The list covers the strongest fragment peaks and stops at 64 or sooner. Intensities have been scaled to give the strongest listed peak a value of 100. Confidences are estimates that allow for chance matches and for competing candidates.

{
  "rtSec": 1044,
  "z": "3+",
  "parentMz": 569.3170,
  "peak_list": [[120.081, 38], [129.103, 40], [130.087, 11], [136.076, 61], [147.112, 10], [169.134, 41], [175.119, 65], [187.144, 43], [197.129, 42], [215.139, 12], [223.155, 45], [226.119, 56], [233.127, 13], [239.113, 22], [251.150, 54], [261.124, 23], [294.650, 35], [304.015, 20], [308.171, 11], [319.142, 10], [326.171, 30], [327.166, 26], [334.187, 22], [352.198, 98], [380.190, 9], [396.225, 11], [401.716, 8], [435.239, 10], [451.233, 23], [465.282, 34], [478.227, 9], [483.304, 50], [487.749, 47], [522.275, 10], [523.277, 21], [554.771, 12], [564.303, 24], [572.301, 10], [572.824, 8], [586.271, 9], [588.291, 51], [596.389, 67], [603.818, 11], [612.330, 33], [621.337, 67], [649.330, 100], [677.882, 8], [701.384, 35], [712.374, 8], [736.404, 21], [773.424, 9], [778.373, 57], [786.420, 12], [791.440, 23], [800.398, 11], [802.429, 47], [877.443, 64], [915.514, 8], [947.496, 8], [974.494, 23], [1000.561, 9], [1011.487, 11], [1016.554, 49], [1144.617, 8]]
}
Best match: LTHLPQTLTIHLM[Dioxidation]R
Reliability: probable, 90%
Mods: dioxidation on M13
Theoretical neutral mass: 1704.9345 Da
Error: -3.1 ppm
Intensity explained: 51%
Bond coverage: 11 of 13
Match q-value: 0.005
Organism: Homo sapiens
Observed mass: 1704.929 Da
Order not shown by the fragments: L1-T2, L12-M13
Fragment assignments: {"b3": 352.198, "y10++": 621.337, "y1": 175.119, "y3++": 226.119, "internal HL": 251.150, "y4": 588.291, "y8": 1016.554, "y6": 802.429, "internal HL-CO": 223.155, "a2": 187.144, "b2-H2O": 197.129, "y5": 701.384, "y4++": 294.650, "b4": 465.282, "y10-H2O++": 612.330, "internal PQT": 327.166, "y9-NH3++": 564.303, "b7": 791.440, "y3": 451.233, "b3-H2O": 334.187, "internal TH": 239.113, "b2": 215.139, "b7++": 396.225, "b7-H2O": 773.424, "y7": 915.514, "y9": 1144.617, "y6++": 401.716, "y11++": 677.882}

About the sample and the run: The sample derives from Homo sapiens. HEK293T cells transfected with USP18 ± 6HF-ISG15; anti-FLAG IP, SDS-PAGE, USP18 band excised, in-gel trypsin digest, C18 desalting; Easy nLC 1200, EasySpray C18 45 min gradient, Q Exactive HF DDA top15 HCD. Recorded for this sample: strain: HEK293T; material: cells (immunoprecipitate gel band); extract: anti-FLAG immunoprecipitation. Protease used: trypsin. Instrument = Q Exactive HF; fragmentation = HCD.